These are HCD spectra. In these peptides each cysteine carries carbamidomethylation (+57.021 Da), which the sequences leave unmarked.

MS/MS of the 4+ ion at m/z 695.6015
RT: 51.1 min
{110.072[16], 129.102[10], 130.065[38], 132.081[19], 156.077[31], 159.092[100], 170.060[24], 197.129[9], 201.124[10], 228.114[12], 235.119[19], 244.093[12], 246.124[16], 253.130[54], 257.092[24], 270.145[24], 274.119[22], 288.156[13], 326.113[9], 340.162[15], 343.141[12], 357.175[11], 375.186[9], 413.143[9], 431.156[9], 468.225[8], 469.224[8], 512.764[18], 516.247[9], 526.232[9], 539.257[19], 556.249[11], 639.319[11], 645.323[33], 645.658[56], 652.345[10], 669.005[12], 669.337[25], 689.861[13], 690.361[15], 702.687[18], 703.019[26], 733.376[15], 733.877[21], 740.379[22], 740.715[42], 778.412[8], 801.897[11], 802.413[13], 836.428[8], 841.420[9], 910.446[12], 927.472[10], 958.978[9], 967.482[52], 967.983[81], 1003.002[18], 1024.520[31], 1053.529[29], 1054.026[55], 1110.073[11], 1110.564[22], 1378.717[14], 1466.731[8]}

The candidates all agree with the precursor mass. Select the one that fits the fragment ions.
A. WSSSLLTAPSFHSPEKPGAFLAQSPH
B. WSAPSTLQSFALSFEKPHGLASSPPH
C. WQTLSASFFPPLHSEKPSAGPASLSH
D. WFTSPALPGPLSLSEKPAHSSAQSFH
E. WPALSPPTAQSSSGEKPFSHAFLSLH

WSSSLLTAPSFHSPEKPGAFLAQSPH, listed as A. Matching b and y ions: 22 for A, 4 for B, 2 for C, 1 for D and 2 for E.

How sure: very high
Peaks accounted for:
Imm-H	110.072
y1	156.077
Imm-W	159.092
internal SL	201.124
y2-H2O	235.119
a2	246.124
y2	253.130
internal TAP	270.145
b2	274.119
internal SSL	288.156
y3	340.162
b3-H2O	343.141
internal TAPS	357.175
internal SSSL	375.186
y4	468.225
internal PSFH	469.224
y10++	512.764
y5	539.257
internal PSFHS	556.249
y18+++	645.323
y18+++ isotope	645.658
y6	652.345
y19+++	669.005
y19+++ isotope	669.337
y13++	689.861
y13++ isotope	690.361
y20+++	702.687
y20+++ isotope	703.019
y14++	733.376
y14++ isotope	733.877
y21+++	740.379
y21+++ isotope	740.715
y15++	801.897
y9-NH3	910.446
y9	927.472
y18-NH3++	958.978
y18++	967.482
y18++ isotope	967.983
y19++	1003.002
y10	1024.520
y20++	1053.529
y20++ isotope	1054.026
y21++	1110.073
y13	1378.717